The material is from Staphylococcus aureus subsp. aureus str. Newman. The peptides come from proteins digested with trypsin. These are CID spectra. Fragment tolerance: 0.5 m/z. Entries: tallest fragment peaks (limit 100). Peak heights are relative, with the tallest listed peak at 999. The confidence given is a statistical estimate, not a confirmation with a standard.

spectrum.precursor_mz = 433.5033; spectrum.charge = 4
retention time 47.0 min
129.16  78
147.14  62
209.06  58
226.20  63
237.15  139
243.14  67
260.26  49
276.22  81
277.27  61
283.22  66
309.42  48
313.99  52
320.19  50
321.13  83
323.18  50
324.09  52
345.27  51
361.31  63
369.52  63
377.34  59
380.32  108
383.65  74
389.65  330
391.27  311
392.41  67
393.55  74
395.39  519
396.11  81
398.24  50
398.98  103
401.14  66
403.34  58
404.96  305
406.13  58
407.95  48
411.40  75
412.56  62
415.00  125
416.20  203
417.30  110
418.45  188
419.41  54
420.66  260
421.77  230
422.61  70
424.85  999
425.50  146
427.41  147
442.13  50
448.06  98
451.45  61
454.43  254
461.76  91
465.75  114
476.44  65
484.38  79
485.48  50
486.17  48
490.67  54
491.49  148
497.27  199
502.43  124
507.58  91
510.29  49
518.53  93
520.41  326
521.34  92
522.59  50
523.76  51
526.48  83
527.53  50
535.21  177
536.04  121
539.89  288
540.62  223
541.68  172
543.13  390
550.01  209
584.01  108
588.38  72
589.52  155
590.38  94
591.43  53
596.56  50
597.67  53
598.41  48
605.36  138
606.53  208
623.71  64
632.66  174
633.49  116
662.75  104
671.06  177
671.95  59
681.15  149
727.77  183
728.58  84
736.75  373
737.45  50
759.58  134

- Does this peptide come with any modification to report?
  No modifications to list.

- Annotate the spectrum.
    147.14 y1
  260.26 y2
  391.27 y3
  520.41 y4
  502.43 y8^2
  584.01 y9^2
  389.65 y9^3
  632.66 y10^2
  681.15 y11^2
  550.01 b9^2
  606.53 b10^2
  404.96 b10^3
  671.06 b11^2
  736.75 b12^2
  392.41 y3 isotope
  521.34 y4 isotope

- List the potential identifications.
  * NKKPPYKLEIEMLK, probability 99%

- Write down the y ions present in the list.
  y1, y2, y3, y4, y8, y9, y10 and y11.

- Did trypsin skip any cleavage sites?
  Number missed: 2, directly after K2 and K7.